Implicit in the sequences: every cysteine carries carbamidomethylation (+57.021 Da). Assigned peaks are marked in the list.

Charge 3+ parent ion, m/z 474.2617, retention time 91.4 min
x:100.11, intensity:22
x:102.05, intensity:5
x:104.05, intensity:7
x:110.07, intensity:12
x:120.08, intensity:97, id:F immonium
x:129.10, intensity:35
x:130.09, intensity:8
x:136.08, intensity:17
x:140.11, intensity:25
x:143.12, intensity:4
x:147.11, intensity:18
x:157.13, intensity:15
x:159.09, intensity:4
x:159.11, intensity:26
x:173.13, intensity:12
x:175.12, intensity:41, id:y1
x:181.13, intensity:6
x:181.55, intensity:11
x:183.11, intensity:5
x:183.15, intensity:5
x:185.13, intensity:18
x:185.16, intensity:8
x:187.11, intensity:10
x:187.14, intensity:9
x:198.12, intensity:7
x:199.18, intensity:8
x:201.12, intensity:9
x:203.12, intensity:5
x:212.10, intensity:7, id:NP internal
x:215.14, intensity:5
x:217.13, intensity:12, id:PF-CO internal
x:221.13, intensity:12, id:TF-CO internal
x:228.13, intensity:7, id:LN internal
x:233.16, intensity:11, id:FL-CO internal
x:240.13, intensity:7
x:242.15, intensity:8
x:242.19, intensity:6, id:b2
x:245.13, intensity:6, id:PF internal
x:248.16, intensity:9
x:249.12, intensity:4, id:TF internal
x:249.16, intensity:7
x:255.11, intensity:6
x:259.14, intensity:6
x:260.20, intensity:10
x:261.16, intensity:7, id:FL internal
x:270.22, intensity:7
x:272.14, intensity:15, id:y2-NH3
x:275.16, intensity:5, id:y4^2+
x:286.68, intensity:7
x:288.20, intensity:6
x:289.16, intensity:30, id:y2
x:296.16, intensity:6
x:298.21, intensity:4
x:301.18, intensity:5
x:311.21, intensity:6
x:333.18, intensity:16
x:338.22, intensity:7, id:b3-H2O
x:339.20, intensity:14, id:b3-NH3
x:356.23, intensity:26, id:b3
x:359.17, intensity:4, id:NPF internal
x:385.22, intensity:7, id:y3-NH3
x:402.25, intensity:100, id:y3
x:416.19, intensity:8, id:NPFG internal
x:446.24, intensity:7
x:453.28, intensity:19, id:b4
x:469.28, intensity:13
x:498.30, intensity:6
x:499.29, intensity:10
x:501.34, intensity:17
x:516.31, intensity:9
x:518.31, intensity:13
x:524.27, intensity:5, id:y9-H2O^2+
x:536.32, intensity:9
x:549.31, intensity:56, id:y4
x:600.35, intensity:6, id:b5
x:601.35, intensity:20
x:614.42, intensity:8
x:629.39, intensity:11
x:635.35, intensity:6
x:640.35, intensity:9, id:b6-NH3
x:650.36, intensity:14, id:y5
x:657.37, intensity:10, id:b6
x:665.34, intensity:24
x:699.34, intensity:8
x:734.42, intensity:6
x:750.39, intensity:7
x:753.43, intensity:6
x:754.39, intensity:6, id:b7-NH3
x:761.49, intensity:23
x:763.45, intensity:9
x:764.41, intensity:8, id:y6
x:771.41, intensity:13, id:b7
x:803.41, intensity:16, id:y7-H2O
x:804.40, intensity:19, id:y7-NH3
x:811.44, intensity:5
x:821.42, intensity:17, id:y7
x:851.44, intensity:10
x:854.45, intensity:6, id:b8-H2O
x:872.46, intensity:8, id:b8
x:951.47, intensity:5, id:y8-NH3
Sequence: KLNPFGNTFLNR [0.99]
Modifications: none
Calculated mass: 1419.7623 Da
Explained intensity: 50%
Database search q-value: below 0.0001
Taxon: Homo sapiens

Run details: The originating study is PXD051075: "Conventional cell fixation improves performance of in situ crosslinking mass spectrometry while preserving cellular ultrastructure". The study covers Escherichia coli and Homo sapiens. Recorded for this sample: strain: A549; material: cells; treatment: no fixation; dose: 1 mM labeling reagent; time: 30 min labeling; medium: Ham's F-12K with 10% FBS. Proteins were subjected to digestion with trypsin. Fragmentation was carried out by HCD, with Orbitrap Eclipse as the instrument.